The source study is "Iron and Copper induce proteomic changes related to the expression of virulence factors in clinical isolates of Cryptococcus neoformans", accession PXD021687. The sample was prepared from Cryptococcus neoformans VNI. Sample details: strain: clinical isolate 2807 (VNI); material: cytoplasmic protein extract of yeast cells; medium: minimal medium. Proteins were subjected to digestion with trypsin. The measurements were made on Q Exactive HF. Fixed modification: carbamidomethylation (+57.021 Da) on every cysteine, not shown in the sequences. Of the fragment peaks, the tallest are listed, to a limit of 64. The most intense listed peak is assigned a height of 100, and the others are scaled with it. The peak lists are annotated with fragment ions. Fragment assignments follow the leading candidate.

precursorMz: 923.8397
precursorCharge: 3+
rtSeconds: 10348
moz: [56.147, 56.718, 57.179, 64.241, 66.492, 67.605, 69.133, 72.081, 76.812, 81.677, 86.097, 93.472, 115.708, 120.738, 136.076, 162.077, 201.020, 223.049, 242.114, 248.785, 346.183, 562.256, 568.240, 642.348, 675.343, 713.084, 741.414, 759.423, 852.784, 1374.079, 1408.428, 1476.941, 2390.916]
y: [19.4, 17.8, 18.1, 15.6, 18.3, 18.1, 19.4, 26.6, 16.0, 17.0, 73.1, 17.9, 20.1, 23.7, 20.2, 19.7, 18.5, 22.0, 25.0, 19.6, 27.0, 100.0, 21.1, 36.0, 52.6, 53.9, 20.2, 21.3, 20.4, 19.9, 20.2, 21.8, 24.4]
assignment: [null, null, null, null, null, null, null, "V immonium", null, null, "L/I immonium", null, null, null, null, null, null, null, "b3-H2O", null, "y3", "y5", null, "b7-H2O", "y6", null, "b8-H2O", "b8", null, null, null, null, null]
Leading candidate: STALSSIVPSGASPILSNLLSVLSENGR - 0.60